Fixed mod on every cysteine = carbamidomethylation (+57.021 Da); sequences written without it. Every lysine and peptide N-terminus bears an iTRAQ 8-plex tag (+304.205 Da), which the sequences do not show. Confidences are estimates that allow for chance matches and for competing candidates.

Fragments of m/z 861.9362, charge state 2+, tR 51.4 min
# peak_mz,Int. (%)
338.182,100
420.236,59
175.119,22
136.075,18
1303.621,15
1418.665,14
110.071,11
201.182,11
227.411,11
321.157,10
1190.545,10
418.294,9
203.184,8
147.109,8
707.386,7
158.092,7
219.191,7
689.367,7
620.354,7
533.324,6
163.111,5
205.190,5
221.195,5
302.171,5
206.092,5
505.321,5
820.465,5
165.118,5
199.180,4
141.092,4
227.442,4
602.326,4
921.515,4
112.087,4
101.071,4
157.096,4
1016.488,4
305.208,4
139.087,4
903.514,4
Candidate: DISSITMFADYR, probability 99%
Theoretical neutral mass: 1721.8601 Da; Explained intensity: 69%; Bonds covered: 8 of 11; Residues the ladder does not order: M7-D10
Peaks accounted for:
* 112.087 = immonium R-NH3
* 136.075 = immonium Y
* 158.092 = y1-NH3
* 175.119 = y1
* 302.171 = int(SIT)
* 321.157 = y2-NH3
* 338.182 = y2
* 420.236 = b1
* 505.321 = a2
* 533.324 = b2
* 620.354 = b3
* 689.367 = b4-H2O
* 707.386 = b4
* 820.465 = b5
* 903.514 = b6-H2O
* 921.515 = b6
* 1016.488 = y8
* 1190.545 = y10
* 1303.621 = y11

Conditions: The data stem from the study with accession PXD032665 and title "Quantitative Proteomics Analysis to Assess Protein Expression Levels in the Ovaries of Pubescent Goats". Biological source: Capra hircus. Experimental condition: strain: Anhui white goat; material: ovary; itraq mix: prepubertal and pubertal ovaries. Peptides were produced with trypsin as the protease. The spectra were recorded on Q Exactive HF.